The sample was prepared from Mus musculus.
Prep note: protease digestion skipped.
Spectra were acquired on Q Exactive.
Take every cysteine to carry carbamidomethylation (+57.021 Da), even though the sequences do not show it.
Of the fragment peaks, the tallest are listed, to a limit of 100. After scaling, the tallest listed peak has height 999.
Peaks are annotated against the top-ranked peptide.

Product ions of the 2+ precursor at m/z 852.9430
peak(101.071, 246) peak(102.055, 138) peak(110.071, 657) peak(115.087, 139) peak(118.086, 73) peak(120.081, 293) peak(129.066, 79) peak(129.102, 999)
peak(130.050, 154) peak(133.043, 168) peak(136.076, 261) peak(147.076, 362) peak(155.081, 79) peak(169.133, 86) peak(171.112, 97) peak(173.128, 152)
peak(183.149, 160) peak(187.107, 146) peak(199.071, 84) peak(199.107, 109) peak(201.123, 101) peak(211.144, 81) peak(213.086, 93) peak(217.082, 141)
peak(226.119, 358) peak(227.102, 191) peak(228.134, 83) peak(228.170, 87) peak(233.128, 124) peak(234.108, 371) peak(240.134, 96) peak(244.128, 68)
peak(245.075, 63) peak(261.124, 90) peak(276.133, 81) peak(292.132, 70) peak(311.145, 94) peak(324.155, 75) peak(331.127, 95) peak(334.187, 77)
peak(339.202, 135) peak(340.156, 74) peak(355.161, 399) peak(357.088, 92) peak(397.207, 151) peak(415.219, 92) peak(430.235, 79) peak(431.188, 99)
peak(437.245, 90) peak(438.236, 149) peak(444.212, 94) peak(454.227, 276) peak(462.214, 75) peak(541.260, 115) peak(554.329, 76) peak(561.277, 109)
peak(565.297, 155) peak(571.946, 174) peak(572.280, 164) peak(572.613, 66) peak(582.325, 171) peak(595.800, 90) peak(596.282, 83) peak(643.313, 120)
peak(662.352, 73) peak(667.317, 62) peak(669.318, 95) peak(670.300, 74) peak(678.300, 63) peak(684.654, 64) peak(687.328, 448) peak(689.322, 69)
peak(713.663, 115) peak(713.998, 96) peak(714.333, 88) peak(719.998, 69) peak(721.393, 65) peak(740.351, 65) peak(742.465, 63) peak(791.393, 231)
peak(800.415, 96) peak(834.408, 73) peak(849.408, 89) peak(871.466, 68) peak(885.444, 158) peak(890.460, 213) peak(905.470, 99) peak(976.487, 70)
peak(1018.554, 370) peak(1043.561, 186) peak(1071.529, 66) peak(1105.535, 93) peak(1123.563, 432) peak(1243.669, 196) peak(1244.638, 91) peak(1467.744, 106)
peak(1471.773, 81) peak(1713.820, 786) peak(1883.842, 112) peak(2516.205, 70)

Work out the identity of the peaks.
* 147.08 = y1
* 234.11 = y2
* 462.21 = y4
* 687.33 = y6
* 800.42 = y7
* 1123.56 = y10
* 228.17 = b2
* 582.33 = b5
* 905.47 = b8
* 1018.55 = b9
* 1243.67 = b11
* 1471.77 = b13
* 129.07 = y1-H2O
* 130.05 = y1-NH3
* 217.08 = y2-NH3
* 331.13 = y3-H2O
* 444.21 = y4-H2O
* 669.32 = y6-H2O
* 670.30 = y6-NH3
* 211.14 = b2-NH3
* 565.30 = b5-NH3
* 662.35 = b6-NH3
* 554.33 = a5
* 324.16 = int. PPE
* 339.20 = int. LPQ
* 355.16 = int. PEQ
* 454.23 = int. VPEQ
* 541.26 = int. PQLDS
* 101.07 = imm Q
* 102.06 = imm E

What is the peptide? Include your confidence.
KVPEQPPELPQLDSQ
Conf.: confident, 99%
Lower-ranked matches: none

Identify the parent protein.
Nucleobindin-1 (Nucb1, Q02819), residues 443 to 457.

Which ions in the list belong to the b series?
b2, b5, b8, b9, b11 and b13.

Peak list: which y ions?
y1, y2, y4, y6, y7 and y10.